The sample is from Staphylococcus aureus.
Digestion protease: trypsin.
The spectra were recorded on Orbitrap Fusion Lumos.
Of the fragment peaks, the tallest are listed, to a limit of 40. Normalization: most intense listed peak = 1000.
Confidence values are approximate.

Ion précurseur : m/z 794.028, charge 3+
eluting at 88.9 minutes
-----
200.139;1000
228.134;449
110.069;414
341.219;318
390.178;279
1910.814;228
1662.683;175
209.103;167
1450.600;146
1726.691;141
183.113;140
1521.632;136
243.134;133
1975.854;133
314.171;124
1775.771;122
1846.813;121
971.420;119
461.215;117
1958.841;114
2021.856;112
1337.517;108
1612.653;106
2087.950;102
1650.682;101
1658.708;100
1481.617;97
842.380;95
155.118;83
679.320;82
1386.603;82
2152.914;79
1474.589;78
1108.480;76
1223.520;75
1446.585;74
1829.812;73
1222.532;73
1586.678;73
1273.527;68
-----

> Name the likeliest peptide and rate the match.
NLLEALNDQM(+15.99)NHEYFAAHAY
Certainty: 0.99

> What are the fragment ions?
110.069 is imm(H), 200.139 is a2+, 209.103 is int(AH), 228.134 is b2+, 243.134 is int(LE), 314.171 is int(LEA), 341.219 is b3+, 390.178 is y3+, 461.215 is y4+, 679.320 is y6+, 842.380 is y7+, 971.420 is y8+, 1108.480 is y9+, 1222.532 is y10+, 1612.653 is y13+, 1726.691 is y14+, 1775.771 is y15-CH4SO+, 1846.813 is y16-CH4SO+, 1910.814 is y16+, 1975.854 is y17-CH4SO+, 2021.856 is y17-H2O+, 2152.914 is y18+

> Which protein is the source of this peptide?
Bacterial non-heme ferritin (ftnA, Q99SZ3), residues 5 to 24.

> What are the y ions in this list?
y3, y4, y6, y7, y8, y9, y10, y13, y14, y16 and y18.

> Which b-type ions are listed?
b2 and b3.